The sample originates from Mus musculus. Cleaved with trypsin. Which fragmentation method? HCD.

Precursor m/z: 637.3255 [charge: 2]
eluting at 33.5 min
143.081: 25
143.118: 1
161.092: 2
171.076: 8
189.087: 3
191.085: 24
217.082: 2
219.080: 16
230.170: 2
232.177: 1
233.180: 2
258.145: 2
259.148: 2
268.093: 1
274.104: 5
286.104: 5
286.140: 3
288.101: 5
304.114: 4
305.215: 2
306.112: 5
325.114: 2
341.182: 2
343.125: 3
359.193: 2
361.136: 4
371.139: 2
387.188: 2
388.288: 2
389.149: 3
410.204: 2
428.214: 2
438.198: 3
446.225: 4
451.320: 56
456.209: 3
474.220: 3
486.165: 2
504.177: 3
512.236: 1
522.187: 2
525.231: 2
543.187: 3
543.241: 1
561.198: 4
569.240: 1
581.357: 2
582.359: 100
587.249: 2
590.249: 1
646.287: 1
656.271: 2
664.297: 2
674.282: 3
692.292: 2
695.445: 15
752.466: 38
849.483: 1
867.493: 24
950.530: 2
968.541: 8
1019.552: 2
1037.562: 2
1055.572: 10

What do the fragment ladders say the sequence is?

From precursor m/z 637.3255 and charge 2+, the neutral mass comes to 1272.636 Da.

y series, read from the C-terminus, beginning at water plus a proton (19.018):
y1 451.320: +432.302 = K(+304.21)
y2 582.359: +131.039 = M
y3 695.445: +113.086 = L/I
y4 752.466: +57.021 = G
y5 867.493: +115.027 = D
y6 968.541: +101.048 = T
y7 1055.572: +87.031 = S
Between the last y ion and the whole peptide (MH+): 218.07 = possibly A + M(+15.99), or M + S

In the b series, reading runs from the N-terminus and begins at a proton (1.007):
b2 219.080: +218.073 = possibly A + M(+15.99), or M + S
b3 306.112: +87.032 = S
b5 522.187: +216.075 = possibly D + T, or E + S
b7 692.292: +170.105 = possibly A + V, or G + L/I
From the final b ion to the full peptide (MH+, water subtracted): 563.34 = possibly K(+304.21) + M

Result: [218.073]STDGLMK(tmtpro), incomplete where a mass is shown. Leu and Ile weigh the same, so both are written L.

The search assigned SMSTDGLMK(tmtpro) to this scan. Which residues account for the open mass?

SM weighs 218.073, for the gap of 218.073.
Peptide mass: 1272.638 Da (calculated).

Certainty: 99%
Interpreted peaks: {"y2+": 582.359, "y1+": 451.320, "y4+": 752.466, "y5+": 867.493, "a2+": 191.085, "b2+": 219.080, "y3+": 695.445, "y7+": 1055.572, "y6+": 968.541, "int ST-H2O": 171.076, "int STD-H2O": 286.104, "b3+": 306.112, "b3-H2O+": 288.101, "int TDG": 274.104, "b6-H2O+": 561.198, "int STDG": 361.136, "int STD": 304.114, "int ST": 189.087, "b7-H2O+": 674.282, "b4-H2O+": 389.149, "int DGL": 286.140, "b5-H2O+": 504.177, "int ST-CO": 161.092, "intact tag": 305.215, "int TD": 217.082, "a7+": 664.297, "b7+": 692.292, "y7-H2O+": 1037.562, "b5+": 522.187, "int TDGL": 387.188, "y6-H2O+": 950.530, "y5-H2O+": 849.483}